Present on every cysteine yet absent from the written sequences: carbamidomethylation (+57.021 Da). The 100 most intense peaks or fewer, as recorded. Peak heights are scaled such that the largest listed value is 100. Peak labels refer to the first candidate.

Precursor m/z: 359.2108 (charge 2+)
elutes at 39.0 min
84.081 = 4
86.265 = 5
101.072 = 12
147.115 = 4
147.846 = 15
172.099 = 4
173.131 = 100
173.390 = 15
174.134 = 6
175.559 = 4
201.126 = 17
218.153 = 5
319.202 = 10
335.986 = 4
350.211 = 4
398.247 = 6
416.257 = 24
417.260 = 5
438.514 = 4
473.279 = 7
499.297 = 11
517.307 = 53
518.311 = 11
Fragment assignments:
mz,ion
173.131,a2
517.307,y5
416.257,y4
201.126,b2
518.311,y5 isotope
499.297,y5-H2O
319.202,y3
174.134,a2 isotope
398.247,y4-H2O
218.153,y2
417.260,y4 isotope
147.115,y1
84.081,K-NH3 immonium
350.211,parent-H2O++
Best candidate: TVTPTAK (near certain)
Chemical formula: C31H56N8O11; Calculated mass: 716.4069 Da; Intensity explained: 79%; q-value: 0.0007; Observed mass: 716.407 Da

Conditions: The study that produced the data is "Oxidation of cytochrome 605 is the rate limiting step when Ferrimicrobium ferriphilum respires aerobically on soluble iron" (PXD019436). Sample source (organism): Ferrimicrobium acidiphilum DSM 19497. The enzyme used for digestion was trypsin. Measured on Orbitrap Fusion (HCD).